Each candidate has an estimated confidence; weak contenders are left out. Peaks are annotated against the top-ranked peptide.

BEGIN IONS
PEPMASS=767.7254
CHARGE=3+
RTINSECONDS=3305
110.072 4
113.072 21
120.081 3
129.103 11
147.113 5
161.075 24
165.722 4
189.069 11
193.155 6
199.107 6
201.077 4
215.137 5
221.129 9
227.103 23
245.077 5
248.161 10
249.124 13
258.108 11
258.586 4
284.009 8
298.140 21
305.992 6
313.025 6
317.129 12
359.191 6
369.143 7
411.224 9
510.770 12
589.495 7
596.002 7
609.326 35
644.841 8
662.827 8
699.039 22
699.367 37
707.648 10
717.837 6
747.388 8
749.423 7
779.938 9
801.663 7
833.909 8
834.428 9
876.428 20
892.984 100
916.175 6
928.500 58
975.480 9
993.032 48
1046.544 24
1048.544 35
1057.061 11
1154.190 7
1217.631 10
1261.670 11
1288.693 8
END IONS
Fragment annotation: y1-H2O 129.10, y1 147.11, a2 161.08, b2 189.07, int. PE-CO 199.11, int. PE 227.10, y2 248.16, int. QE 258.11, int. EAP 298.14, b3 317.13, y3-NH3 359.19, int. PEAI 411.22, y6 747.39, y14^2 779.94, b16^2 834.43, y7 876.43, y16^2 892.98, y17^2 928.50, y18^2 993.03, y9 1046.54, y19-NH3^2 1048.54, y19^2 1057.06, y11 1261.67
What it could be:
1. GMQEAPEAILSKAVEIEEQTK, 99%
PTMs: none
Molecular formula: C98H165N25O36S
Theoretical neutral mass: 2300.1570 Da
Precursor error: -1.1 ppm
Matched intensity: 60%
Source protein: Prolactin (PRL, P01236)
Location: 132-152
Order not shown by the fragments: G1-M2, P6-E7, A8-L10, S11-K12, A13-V14, E17-Q19

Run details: The sample was taken from Homo sapiens. Peptides were generated by digestion with trypsin. Fragmentation used: HCD.